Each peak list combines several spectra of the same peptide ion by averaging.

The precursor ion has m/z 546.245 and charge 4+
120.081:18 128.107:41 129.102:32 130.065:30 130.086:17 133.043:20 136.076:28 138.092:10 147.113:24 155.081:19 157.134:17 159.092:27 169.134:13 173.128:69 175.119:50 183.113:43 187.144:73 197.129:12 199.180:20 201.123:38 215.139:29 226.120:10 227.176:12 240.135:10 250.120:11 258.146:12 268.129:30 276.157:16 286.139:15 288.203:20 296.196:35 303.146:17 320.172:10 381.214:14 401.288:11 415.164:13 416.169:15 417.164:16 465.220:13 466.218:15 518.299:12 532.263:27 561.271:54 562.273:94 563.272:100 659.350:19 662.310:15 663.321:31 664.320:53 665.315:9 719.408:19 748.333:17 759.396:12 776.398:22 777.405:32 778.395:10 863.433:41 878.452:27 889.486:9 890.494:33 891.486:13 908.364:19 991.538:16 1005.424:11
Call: YRPLEAC(cam)WTPC(cam)TDGYHR (confidence 0.90)
PTMs: carbamidomethylation on C7 and carbamidomethylation on C11
Elemental formula: C95H136N28O28S2
From protein: Uncharacterized protein YbjD (ybjD, P75828)
Organism: Escherichia coli
Assignments: {"133.043": "C(cam) immonium", "136.076": "Y immonium", "159.092": "W immonium", "175.119": "y1", "250.120": "y6+++", "303.146": "b2-NH3", "320.172": "b2", "532.263": "y4", "659.350": "b5", "748.333": "y6", "908.364": "y7", "1005.424": "y8"}

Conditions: This sample is of Escherichia coli origin. Peptide fragmentation: HCD.